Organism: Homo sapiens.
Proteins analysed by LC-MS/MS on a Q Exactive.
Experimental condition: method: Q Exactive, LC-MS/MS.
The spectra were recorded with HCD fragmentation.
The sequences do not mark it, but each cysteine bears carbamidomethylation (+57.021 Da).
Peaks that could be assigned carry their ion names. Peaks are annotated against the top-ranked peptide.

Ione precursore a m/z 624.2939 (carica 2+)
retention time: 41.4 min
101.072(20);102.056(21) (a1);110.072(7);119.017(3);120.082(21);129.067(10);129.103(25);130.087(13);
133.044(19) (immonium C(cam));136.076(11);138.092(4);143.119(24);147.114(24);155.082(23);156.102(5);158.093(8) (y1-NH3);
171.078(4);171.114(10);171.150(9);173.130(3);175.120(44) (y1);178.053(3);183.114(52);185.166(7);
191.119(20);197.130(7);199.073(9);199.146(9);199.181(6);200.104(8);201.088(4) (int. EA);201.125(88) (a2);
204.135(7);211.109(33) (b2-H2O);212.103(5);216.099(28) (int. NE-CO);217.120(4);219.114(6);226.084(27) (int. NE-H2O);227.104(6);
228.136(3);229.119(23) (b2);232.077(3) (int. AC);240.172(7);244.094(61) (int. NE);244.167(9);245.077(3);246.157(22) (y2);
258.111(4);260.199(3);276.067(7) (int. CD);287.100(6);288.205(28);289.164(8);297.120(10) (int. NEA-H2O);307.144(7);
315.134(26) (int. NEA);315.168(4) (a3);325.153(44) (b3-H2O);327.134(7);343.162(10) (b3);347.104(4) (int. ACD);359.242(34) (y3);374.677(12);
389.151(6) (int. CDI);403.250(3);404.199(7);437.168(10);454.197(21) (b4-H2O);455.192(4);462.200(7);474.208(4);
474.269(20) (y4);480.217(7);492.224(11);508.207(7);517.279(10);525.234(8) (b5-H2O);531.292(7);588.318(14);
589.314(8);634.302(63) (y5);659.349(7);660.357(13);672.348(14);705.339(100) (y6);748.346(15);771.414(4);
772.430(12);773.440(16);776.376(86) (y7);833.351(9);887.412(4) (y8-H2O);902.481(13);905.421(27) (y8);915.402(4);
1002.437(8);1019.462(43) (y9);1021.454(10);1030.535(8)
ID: EVNEAACDIAR (0.99)
Mods: only the fixed ones | Formula: C49H82N16O20S | Monoisotopic mass: 1246.5612 Da | Explained intensity: 56% | Bond coverage: 9 of 10 | Source protein: Betaine--homocysteine S-methyltransferase 1 (BHMT, Q93088) | Position in protein: 98-108 | Observed mass: 1246.573 Da | Order not fixed by the main ion series: E1-V2